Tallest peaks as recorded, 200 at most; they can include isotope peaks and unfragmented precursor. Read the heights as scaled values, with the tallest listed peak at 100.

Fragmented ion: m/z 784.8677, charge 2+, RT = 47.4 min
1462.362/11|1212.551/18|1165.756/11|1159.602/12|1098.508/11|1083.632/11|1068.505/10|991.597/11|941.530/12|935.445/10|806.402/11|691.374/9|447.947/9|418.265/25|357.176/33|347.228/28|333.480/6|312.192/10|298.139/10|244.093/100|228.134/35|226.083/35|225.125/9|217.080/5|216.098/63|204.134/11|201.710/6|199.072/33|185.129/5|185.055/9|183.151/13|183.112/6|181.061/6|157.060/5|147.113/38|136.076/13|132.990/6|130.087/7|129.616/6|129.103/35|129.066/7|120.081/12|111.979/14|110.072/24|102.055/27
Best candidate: NELNYEDC[Carbamidomethyl]IASLK (almost certain)
Formula: C66H105N17O25S
Bond coverage: 9 of 12
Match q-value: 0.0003
Protein: ATPase AAA (TPE_0029, S5ZJ35)
Residues: 254-266
Neutral mass: 1567.721 Da
Residues the ladder does not order: N1-E2, C8-I9, S11-L12
Assignments: 102.055 = Imm-E; 129.103 = y1-H2O; 130.087 = y1-NH3; 136.076 = Imm-Y; 147.113 = y1; 185.129 = int. IA; 216.098 = a2; 226.083 = b2-H2O; 228.134 = int. LN; 244.093 = b2; 347.228 = y3; 357.176 = b3; 418.265 = y4; 691.374 = y6; 806.402 = y7; 935.445 = y8; 1098.508 = y9; 1212.551 = y10

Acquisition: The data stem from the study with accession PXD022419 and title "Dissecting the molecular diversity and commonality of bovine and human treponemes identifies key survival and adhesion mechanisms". Sample conditions: organism: Treponema pedis; material: cell pellet. Proteolytic enzyme: trypsin. The experiment used Q Exactive as its mass spectrometer.